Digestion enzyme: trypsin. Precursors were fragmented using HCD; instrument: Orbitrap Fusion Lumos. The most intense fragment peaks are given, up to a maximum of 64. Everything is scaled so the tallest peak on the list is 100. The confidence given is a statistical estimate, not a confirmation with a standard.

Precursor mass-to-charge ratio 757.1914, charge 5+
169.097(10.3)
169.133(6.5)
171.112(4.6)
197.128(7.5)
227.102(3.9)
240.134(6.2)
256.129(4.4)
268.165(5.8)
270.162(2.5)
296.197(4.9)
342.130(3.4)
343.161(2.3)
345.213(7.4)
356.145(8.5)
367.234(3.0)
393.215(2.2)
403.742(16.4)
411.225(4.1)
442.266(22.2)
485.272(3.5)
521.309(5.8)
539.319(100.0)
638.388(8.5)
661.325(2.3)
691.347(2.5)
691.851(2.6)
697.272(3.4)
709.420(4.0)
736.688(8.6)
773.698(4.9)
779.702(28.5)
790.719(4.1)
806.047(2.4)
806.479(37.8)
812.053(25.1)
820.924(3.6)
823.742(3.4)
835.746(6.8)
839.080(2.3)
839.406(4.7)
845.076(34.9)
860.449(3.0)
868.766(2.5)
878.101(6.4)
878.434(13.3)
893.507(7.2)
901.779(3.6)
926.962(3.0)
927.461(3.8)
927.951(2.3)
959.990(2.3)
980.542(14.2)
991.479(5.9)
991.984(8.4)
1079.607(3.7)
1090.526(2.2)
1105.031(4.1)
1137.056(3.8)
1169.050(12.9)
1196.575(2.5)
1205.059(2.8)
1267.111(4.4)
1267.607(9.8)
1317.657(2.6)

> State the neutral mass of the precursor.
Computed: 3780.921 Da. Method: (m/z − 1.00728) × 5.

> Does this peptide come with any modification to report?
Yes. What should be reported: oxidation on M8.

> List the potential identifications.
KLQDVFEM(+15.99)RFAKMPDEPEEPVVAVSSPAVPPPTK
ID confidence: 95%

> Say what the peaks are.
- int. PA, 169.097
- int. PV-CO, 169.133
- int. VA, 171.112
- int. PV, 197.128
- int. EP, 227.102
- int. SPA, 256.129
- int. PAV, 268.165
- y5^2, 270.162
- int. PVV, 296.197
- int. PDE, 342.130
- int. QDV, 343.161
- y3, 345.213
- int. EPE, 356.145
- int. PVVA, 367.234
- int. PPPT, 393.215
- y8^2, 403.742
- y4, 442.266
- b4, 485.272
- y5-H2O, 521.309
- y5, 539.319
- y6, 638.388
- b16^3, 661.325
- b11^2, 691.347
- b11^2 M+1, 691.851
- int. PDEPEE, 697.272
- y7, 709.420
- b18^3, 736.688
- b19^3, 779.702
- y8, 806.479
- b20^3, 812.053
- b13^2, 820.924
- b21^3, 845.076
- b7, 860.449
- b22^3, 878.101
- b22^3 M+1, 878.434
- y9, 893.507
- b23^3, 901.779
- b15^2, 926.962
- b15^2 M+1, 927.461
- y10, 980.542
- b16^2, 991.479
- b16^2 M+1, 991.984
- y11, 1079.607
- b19^2, 1169.050
- b21^2, 1267.111
- b21^2 M+1, 1267.607

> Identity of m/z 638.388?
That peak, m/z 638.388, is y6: the last 6 residues (VPPPTK), charge 1+.

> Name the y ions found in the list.
y3, y4, y5, y6, y7, y8, y9, y10 and y11.